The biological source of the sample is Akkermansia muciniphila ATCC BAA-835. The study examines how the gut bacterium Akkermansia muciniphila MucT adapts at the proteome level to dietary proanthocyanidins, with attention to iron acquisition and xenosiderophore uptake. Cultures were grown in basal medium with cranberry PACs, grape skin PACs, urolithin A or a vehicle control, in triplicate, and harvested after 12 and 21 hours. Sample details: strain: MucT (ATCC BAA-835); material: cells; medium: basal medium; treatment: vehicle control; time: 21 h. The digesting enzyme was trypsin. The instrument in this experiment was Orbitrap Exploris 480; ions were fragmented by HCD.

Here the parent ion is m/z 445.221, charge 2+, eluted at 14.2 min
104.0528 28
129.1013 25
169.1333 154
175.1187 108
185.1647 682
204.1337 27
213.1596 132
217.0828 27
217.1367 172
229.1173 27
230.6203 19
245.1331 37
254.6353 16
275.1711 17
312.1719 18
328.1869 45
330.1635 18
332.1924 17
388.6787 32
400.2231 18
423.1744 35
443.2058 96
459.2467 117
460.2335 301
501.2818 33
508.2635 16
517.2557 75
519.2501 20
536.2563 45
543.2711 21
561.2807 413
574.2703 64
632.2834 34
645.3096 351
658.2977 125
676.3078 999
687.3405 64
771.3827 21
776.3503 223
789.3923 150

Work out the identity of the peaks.
175.1187  y1 +R
459.2467  y3 +FH
574.2703  y4 +D
645.3096  y5 +A
776.3503  y6 +M
388.6787  y6++
245.1331  b2 +IM
217.1367  a2
104.0528  imm. M

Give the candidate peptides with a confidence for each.
1. IMADFHR 99%
Probably mixed in: VIDTPGMR/2 at m/z 444.73, with b2 213.1596, b3 328.1869, y4 460.2335, y5 561.2807, y6 676.3078, y7 789.3923